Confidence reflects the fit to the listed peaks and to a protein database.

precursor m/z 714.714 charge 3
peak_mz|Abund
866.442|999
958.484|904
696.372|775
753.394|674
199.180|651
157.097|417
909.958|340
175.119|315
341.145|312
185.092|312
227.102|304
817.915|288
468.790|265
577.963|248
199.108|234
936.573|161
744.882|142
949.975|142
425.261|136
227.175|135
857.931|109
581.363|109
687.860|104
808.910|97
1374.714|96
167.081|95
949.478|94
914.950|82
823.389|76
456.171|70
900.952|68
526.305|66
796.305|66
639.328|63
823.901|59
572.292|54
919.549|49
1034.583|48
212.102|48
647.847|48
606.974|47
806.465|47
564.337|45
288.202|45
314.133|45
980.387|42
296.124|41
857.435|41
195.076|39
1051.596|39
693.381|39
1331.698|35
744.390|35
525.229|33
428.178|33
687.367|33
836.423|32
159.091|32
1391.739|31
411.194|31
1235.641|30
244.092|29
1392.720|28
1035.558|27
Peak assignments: y1 at 175.119; y2 at 288.202; y3 at 425.261; y4 at 581.363; y7 at 936.573; y7^2+ at 468.790; y8 at 1051.596; y8^2+ at 526.305; y10^2+ at 647.847; y11 at 1391.739; y11^2+ at 696.372; y12^2+ at 753.394; y13^2+ at 817.915; y14^2+ at 866.442; y15^2+ at 909.958; y15^3+ at 606.974; y16^2+ at 958.484; b2 at 227.175; y4-NH3 at 564.337; y5-NH3 at 693.381; y6-NH3 at 806.465; y7-NH3 at 919.549; y10-NH3^2+ at 639.328; y11-NH3 at 1374.714; y11-H2O^2+ at 687.367; y11-NH3^2+ at 687.860; y12-H2O^2+ at 744.390; y12-NH3^2+ at 744.882; y13-H2O^2+ at 808.910; y14-H2O^2+ at 857.435; y14-NH3^2+ at 857.931; y15-H2O^2+ at 900.952; y16-H2O^2+ at 949.478; y16-NH3^2+ at 949.975; a2 at 199.180; int(PS-CO) at 157.097; int(PS-H2O) at 167.081; int(PS) at 185.092; int(PE-CO) at 199.108; int(NP) at 212.102; int(PE) at 227.102; int(EN) at 244.092; int(SPE-H2O) at 296.124; int(SPE) at 314.133; int(PEN) at 341.145; int(SPEN) at 428.178; int(PNED) at 456.171; int(PSPEN) at 525.229
ID: IIPSPENPNEDILERHIR
P(correct): 99%
Not ruled out: none
Molecular formula: C93H152N28O30
Monoisotopic mass: 2141.1229 Da
Backbone bonds with an ion: 13 of 17
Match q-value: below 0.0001
Order not shown by the fragments: N9-E10, I12-E14

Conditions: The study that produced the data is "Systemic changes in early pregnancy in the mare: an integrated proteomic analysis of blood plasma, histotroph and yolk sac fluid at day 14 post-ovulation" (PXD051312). Taxon: Equus caballus. Proteins were proteolysed with trypsin. These are HCD spectra.